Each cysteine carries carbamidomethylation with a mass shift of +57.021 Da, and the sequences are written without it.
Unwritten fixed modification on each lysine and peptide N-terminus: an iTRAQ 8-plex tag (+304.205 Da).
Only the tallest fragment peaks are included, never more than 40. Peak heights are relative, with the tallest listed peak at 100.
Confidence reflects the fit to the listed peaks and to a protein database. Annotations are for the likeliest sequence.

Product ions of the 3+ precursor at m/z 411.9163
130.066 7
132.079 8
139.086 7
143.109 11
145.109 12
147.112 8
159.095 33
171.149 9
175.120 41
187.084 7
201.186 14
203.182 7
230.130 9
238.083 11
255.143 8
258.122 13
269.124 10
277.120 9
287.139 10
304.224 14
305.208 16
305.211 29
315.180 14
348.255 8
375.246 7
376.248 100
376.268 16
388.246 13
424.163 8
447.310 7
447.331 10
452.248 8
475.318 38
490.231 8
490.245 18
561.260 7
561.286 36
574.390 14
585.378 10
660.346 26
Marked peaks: b1 = 376.248 | y1 = 175.120 | b2 = 475.318 | y4 = 561.286 | imm. W = 159.095 | cleaved tag = 305.211 | y5 = 660.346 | y3 = 490.245 | b3 = 574.390 | a2 = 447.331 | y2-NH3 = 287.139 | a1 = 348.255
Shortlist:
#1 AVVVAWER (0.90)
Modified residues: only the fixed ones
Formula: C50[13C]7H92N15[15N]O14
Error: +7.0 ppm
Intensity explained: 57%
Bonds covered: 6 of 7
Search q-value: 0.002
From protein: Vacuolar protein sorting-associated protein 16 homolog (VPS16, A0ABI8A607)
Precursor neutral mass: 1232.727 Da

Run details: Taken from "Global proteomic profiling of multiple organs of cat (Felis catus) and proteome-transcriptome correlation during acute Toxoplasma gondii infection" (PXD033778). Sample from Felis catus. Recorded for this sample: time: 7 days post-infection. Digested with trypsin. Mass spectrometer: TripleTOF 5600.